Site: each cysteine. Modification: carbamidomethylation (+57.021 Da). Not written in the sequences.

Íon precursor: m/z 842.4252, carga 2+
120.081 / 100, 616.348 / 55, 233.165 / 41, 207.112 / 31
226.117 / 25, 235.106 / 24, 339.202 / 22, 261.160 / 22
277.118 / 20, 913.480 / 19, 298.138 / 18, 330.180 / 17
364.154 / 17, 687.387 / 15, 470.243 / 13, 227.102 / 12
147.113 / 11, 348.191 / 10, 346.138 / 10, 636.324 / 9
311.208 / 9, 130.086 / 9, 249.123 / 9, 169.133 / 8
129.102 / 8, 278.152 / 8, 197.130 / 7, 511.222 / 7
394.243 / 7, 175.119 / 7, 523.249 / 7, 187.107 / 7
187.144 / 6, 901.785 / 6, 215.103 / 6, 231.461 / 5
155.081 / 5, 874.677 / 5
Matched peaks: 147.11 [y(1) +K], 278.15 [y(2) +M], 616.35 [y(6)], 687.39 [y(7) +A], 913.48 [y(9) +PE], 261.16 [b(2) +LF], 348.19 [b(3) +S], 129.10 [y(1)-H2O], 130.09 [y(1)-NH3], 330.18 [b(3)-H2O], 233.17 [a(2)], 155.08 [internal-PG], 207.11 [internal-FS-CO], 226.12 [internal-APG], 227.10 [internal-PE], 235.11 [internal-FS], 249.12 [internal-FE-CO], 277.12 [internal-FE], 298.14 [internal-PEA], 339.20 [internal-PGAL], 470.24 [internal-PGALM], 523.25 [internal-PEAPGA], 120.08 [imm F]
Leading candidate: LFSFEFPEAPGALMK
Estimated probability: 0.99
PTMs: none
Elemental formula: C81H118N16O21S
Error: -1.2 ppm
Explained intensity: 81%
Bond coverage: 7 of 14
Taxon: Proteus mirabilis

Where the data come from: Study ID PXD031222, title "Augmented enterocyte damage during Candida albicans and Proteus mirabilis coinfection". Species listed for the study: Candida albicans and Proteus mirabilis HI4320. Sample conditions: strain: HI4320; medium: KBM cell culture medium; treatment: none (unconditioned medium); time: 5 h. Peptides were generated by digestion with trypsin. Instrument: Q Exactive HF.